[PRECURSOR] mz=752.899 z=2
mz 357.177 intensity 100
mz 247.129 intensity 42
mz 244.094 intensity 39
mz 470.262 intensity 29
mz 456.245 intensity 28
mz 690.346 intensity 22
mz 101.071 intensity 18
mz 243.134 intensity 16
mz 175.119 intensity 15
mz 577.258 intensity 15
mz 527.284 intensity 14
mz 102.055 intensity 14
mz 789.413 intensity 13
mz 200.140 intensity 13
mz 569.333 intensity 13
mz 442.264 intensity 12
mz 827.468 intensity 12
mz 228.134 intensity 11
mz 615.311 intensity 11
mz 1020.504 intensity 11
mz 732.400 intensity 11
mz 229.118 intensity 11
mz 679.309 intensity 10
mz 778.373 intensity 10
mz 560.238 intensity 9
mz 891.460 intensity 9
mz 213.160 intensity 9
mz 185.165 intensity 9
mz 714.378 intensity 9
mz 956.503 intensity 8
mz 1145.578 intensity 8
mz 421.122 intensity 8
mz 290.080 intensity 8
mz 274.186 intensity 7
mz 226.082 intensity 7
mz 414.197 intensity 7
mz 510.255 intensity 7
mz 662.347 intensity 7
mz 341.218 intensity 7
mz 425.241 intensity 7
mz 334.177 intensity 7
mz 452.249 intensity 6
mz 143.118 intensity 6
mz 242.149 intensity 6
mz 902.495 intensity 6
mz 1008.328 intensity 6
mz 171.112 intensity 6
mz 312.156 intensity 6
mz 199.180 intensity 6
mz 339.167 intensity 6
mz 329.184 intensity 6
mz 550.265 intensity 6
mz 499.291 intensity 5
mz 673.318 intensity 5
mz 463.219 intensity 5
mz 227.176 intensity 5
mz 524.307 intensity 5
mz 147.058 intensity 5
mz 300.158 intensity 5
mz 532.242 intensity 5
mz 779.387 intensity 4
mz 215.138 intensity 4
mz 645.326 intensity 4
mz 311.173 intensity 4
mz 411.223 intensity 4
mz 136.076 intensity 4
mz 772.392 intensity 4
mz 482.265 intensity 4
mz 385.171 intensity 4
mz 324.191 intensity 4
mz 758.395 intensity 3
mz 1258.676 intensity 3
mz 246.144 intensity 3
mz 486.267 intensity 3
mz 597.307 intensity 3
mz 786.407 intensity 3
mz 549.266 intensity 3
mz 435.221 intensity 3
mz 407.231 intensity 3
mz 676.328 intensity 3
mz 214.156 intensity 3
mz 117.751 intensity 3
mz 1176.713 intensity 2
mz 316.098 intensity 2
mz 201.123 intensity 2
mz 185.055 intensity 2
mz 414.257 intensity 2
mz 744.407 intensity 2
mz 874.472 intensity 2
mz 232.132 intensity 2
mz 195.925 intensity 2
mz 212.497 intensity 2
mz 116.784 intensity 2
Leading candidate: IDQLVYGLENIID
Conf.: confident
Formula: C68H109N15O23
Matched intensity: 45%
Bond coverage: 9 of 12
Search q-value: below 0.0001
Organism: Bacillus subtilis
Fragment ions:
immonium Q 101.07
immonium E 102.06
immonium Y 136.08
a2 201.12
b2 229.12
y2 247.13
int GLE 300.16
a3 329.18
int YGL 334.18
b3-H2O 339.17
int QLV 341.22
b3 357.18
int GLEN 414.20
a4 442.26
b4-H2O 452.25
y4-H2O 456.25
int YGLE 463.22
b4 470.26
b5 569.33
b6-H2O 714.38
b6 732.40
b7-NH3 772.39
b7 789.41
b8 902.50
b10 1145.58
b11 1258.68

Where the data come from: Sample species: Bacillus subtilis subsp. subtilis str. 168. Protein cleavage by trypsin. Instrument used: Q Exactive.